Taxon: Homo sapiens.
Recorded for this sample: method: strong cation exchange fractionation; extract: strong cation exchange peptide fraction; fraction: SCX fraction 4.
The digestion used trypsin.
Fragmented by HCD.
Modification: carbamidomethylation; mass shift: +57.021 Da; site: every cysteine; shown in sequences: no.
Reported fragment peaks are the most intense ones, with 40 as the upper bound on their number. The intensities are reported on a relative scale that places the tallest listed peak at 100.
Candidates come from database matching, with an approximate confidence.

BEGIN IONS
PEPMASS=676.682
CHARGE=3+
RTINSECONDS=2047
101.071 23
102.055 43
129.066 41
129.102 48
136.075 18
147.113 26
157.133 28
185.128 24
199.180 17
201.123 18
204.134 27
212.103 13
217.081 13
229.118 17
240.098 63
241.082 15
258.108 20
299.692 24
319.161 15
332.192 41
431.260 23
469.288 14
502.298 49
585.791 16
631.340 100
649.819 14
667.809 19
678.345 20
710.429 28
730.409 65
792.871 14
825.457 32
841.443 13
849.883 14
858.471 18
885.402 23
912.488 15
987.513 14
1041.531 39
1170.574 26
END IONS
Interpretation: LAQRLQDSEEQVEAVNAK, firm, 99%
Modified residues: none; Formula: C84H142N26O32; Calculated mass: 2027.0283 Da; Residues whose order the peaks leave open: L1-A2, Q3-R4, L5-Q6, N16-A17
Annotated peaks: 631.34: y6; 730.41: y7; 240.10: EQ-18 internal; 502.30: y5; 129.10: y1-18; 102.06: imm E; 332.19: y3; 1041.53: b9; 825.46: b7; 157.13: a2; 710.43: b6; 1170.57: b10; 147.11: y1; 185.13: b2; 431.26: y4; 101.07: imm Q; 258.11: EQ internal; 201.12: y2-17; 858.47: y8; 229.12: VE internal; 585.79: b10(2+); 912.49: b8; 649.82: b11(2+); 469.29: b4; 987.51: y9; 841.44: y8-17; 217.08: SE internal